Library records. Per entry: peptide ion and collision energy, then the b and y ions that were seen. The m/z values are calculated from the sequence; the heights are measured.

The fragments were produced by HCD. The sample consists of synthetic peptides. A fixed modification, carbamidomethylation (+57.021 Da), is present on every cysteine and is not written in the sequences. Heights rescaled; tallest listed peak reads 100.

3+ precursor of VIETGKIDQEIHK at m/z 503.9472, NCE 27
147.1128 2 y1
213.1598 17 b2
284.1717 4 y2
342.2024 1 b3
397.2558 2 y3
505.7851 1 y8^2+
526.2984 1 y4
534.2958 6 y9^2+
584.8196 21 y10^2+
649.3409 100 y11^2+
654.3569 3 y5
705.8830 25 y12^2+
769.3839 6 y6
882.4680 5 y7

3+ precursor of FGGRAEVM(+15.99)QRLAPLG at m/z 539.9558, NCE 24
286.1761 9 y3
631.3271 2 b11^2+
666.8457 100 b12^2+
715.3721 1 b13^2+
735.8959 2 y14^2+
771.9141 6 b14^2+

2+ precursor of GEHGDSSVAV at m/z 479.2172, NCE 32
118.0863 100 y1
187.0713 1 b2
189.1234 99 y2
292.1090 2 b6^2+
324.1302 24 b3
335.6250 2 b7^2+
381.1517 12 b4
496.1786 28 b5
583.2107 28 b6
670.2427 76 b7
769.3111 67 b8
840.3483 45 b9

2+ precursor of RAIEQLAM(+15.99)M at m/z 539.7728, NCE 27
150.0583 14 y1
297.0937 59 y2
299.6690 5 b5^2+
341.2296 5 b3
356.2110 22 b6^2+
368.1308 13 y3
391.7296 33 b7^2+
465.2473 11 b8^2+
470.2722 8 b4
481.2149 3 y4
598.3307 30 b5
609.2735 1 y5
711.4148 44 b6
782.4519 100 b7
929.4873 21 b8

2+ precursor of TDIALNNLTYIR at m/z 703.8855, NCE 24
175.1190 20 y1
217.0819 27 b2
288.2030 11 y2
330.1660 48 b3
401.2031 50 b4
451.2664 25 y3
503.7876 8 y8^2+
514.2871 22 b5
539.3062 4 y9^2+
552.3140 29 y4
595.8482 29 y10^2+
628.3301 7 b6
665.3981 19 y5
742.3730 4 b7
779.4410 32 y6
855.4570 6 b8
893.4839 100 y7
956.5048 2 b9
1006.5680 72 y8
1077.6051 73 y9
1119.5681 2 b10
1190.6892 7 y10

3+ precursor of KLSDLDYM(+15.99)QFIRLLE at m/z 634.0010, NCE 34
148.0604 49 y1
242.1863 9 b2
261.1445 15 y2
329.2183 8 b3
336.6818 2 b6^2+
418.2134 5 b7^2+
444.2453 18 b4
491.7311 16 b8^2+
530.3297 55 y4
555.7604 3 b9^2+
557.3293 19 b5
629.2946 4 b10^2+
643.4138 100 y5
672.3563 97 b6
763.8872 60 b12^2+
790.4822 82 y6
820.4293 22 b13^2+
835.4196 84 b7
876.9713 3 b14^2+
918.5407 80 y7
982.4550 15 b8
1065.5762 4 y8
1110.5135 10 b9

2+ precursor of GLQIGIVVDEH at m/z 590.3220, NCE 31
156.0768 45 y1
171.1128 46 b2
285.1194 28 y2
299.1714 99 b3
356.1872 6 y6^2+
400.1463 44 y3
412.2554 5 b4
469.2769 9 b5
499.2147 43 y4
598.2831 50 y5
711.3672 16 y6
768.3887 100 y7
881.4727 41 y8
1009.5313 4 y9

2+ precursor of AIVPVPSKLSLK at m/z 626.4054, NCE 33
147.1128 6 y1
185.1284 86 b2
260.1969 2 y2
284.1969 12 b3
347.2289 3 y3
381.2496 3 b4
386.7500 26 y7^2+
436.2842 4 y8^2+
460.3130 3 y4
484.8106 22 y9^2+
534.3448 15 y10^2+
588.4079 3 y5
675.4399 2 y6
772.4927 100 y7
871.5612 7 y8
968.6139 83 y9
1067.6823 7 y10

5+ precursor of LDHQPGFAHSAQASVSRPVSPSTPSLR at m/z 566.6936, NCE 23
236.6475 51 y4^2+
287.1714 7 y5^2+
366.1772 5 b3
375.2350 10 y3
379.2138 10 y7^2+
430.5389 5 b12^3+
472.2878 100 y4
483.2286 5 b14^3+
494.2358 12 b4
502.2408 2 b9^2+
545.7569 2 b10^2+
573.3355 12 y5
581.2755 7 b11^2+
642.3569 17 y12^2+
645.3047 15 b12^2+
660.3675 7 y6
662.6696 10 b19^3+
680.8233 15 b13^2+
691.6802 51 b20^3+
691.8912 15 y13^2+
724.3393 10 b14^2+
735.4072 7 y14^2+
753.0418 22 b22^3+
786.7244 7 b23^3+

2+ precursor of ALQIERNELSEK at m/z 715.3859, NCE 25
147.1128 77 y1
185.1284 26 b2
276.1554 47 y2
313.1870 46 b3
363.1874 89 y3
426.2711 10 b4
476.2715 51 y4
477.7538 16 b8^2+
534.2958 7 b9^2+
555.3137 11 b5
559.2960 6 y9^2+
577.8118 15 b10^2+
605.3141 8 y5
623.3253 85 y10^2+
679.8674 24 y11^2+
711.4148 14 b6
719.3570 12 y6
825.4577 9 b7
875.4581 32 y7
954.5003 69 b8
1004.5007 24 y8
1067.5844 88 b9
1117.5848 31 y9
1154.6165 61 b10
1245.6433 16 y10
1283.6591 100 b11

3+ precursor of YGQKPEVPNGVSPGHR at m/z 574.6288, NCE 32
175.1190 11 y1
221.0921 4 b2
233.6297 21 y4^2+
239.1264 2 b4^2+
277.1457 19 y5^2+
312.1779 3 y2
349.1506 13 b3
352.1741 3 b6^2+
355.1906 2 y7^2+
369.1993 8 y3
401.7083 4 b7^2+
412.2121 4 y8^2+
450.2347 7 b8^2+
460.7385 38 y9^2+
466.2521 55 y4
477.2456 5 b4
507.2562 2 b9^2+
535.7669 10 b10^2+
553.2841 100 y5
574.7940 14 y11^2+
623.3204 6 y12^2+
652.3525 9 y6
677.3435 3 b13^2+
687.3679 5 y13^2+
703.3409 15 b6
709.3740 32 y7
779.9079 4 y15^2+
802.4094 69 b7
823.4169 29 y8
920.4697 25 y9
1070.5265 15 b10
1169.5950 2 b11
1245.6334 3 y12

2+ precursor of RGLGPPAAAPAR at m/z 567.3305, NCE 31
175.1190 100 y1
214.1299 5 b2
325.1927 8 b7^2+
327.1901 10 y7^2+
343.2088 9 y3
360.7112 11 b8^2+
375.7165 14 y8^2+
384.2354 12 b4
396.2298 8 b9^2+
414.2459 5 y4
481.2881 3 b5
485.2831 5 y5
556.3202 4 y6
649.3780 9 b7
653.3729 13 y7
720.4152 23 b8
750.4257 20 y8
791.4523 84 b9
807.4471 15 y9
920.5312 7 y10
959.5421 44 b11
977.5527 41 y11

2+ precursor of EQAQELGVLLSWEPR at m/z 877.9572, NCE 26
175.1190 2 y1
258.1085 26 b2
272.1717 45 y2
329.1456 18 b3
401.2143 29 y3
457.2041 9 b4
586.2467 16 b5
587.2936 23 y4
674.3256 77 y5
699.3308 19 b6
713.8881 4 y12^2+
749.4066 3 y13^2+
756.3522 7 b7
787.4097 49 y6
855.4207 21 b8
900.4938 74 y7
968.5048 16 b9
999.5622 19 y8
1056.5836 100 y9
1081.5887 12 b10
1168.6208 3 b11
1169.6677 45 y10
1298.7103 26 y11
1354.7002 1 b12
1426.7689 10 y12
1483.7427 2 b13
1497.8060 13 y13

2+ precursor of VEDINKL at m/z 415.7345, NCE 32
132.1019 63 y1
229.1183 100 b2
260.1969 79 y2
344.1452 24 b3
374.2398 79 y3
487.3239 26 y4
602.3508 84 y5
699.3672 16 b6
731.3934 63 y6